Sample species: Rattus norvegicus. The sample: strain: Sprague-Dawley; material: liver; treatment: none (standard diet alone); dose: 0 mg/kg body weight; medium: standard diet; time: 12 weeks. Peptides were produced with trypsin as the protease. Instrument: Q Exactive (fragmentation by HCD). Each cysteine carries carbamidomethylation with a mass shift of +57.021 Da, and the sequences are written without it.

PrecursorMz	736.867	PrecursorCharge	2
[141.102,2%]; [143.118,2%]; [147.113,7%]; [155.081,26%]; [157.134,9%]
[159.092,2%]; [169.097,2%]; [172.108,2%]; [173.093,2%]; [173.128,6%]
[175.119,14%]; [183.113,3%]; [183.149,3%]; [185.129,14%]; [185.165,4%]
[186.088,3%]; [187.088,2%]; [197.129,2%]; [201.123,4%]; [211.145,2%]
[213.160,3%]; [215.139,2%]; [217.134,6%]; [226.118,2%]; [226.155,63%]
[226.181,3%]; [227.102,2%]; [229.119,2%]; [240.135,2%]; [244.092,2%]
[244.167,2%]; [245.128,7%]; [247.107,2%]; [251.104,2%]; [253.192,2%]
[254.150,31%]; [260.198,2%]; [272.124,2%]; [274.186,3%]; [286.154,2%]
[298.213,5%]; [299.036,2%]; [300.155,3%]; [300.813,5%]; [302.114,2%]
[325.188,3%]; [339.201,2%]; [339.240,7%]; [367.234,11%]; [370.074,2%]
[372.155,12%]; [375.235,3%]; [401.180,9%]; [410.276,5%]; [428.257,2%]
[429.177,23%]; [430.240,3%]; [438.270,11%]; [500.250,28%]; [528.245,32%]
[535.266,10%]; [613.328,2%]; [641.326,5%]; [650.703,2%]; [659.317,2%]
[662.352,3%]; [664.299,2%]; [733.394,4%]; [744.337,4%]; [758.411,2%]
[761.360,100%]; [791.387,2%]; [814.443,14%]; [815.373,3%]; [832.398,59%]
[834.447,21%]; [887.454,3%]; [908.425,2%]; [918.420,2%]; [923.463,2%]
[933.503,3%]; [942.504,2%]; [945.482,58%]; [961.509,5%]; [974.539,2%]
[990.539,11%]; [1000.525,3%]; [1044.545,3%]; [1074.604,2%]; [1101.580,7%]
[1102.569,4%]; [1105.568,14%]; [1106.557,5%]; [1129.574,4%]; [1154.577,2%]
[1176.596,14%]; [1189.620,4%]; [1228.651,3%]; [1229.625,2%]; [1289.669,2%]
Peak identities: 175.119 (y1 +R), 274.186 (y2 +V), 535.266 (y4 +TC), 761.360 (y6 +PE), 832.398 (y7 +A), 945.482 (y8 +L), 1044.545 (y9 +V), 1101.580 (y10 +G), 372.155 (b3 +(-17.03)-QYP), 429.177 (b4 +G), 528.245 (b5 +V), 641.326 (b6 +L), 744.337 (y6-NH3), 815.373 (y7-NH3), 247.107 (a2), 401.180 (a4), 500.250 (a5), 141.102 (int AP-CO), 155.081 (int PG), 169.097 (int AP), 185.165 (int VL-CO), 213.160 (int VL), 227.102 (int PE), 254.150 (int PGV), 367.234 (int PGVL), 438.270 (int PGVLA)
Likeliest peptide: (-17.03)-QYPGVLAPETCVR
How sure: 99%
Modified residues: cyclisation to pyroglutamate on the N-terminus
Chemical formula: C65H101N17O20S
Explained intensity: 57%
Cleavages seen: 8 of 12
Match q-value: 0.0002
Protein match: Peroxisomal bifunctional enzyme (Ehhadh, P07896)
Order not fixed by the main ion series: Q1-P3, P8-E9, T10-C11
Likely interfering peptide: LALADGVTMQVTVR, 2+, precursor 737.41. Ions: 185.129 (b2), 298.213 (b3), 375.235 (y3), 834.447 (y7), 990.539 (y9), 1105.568 (y10), 1176.596 (y11)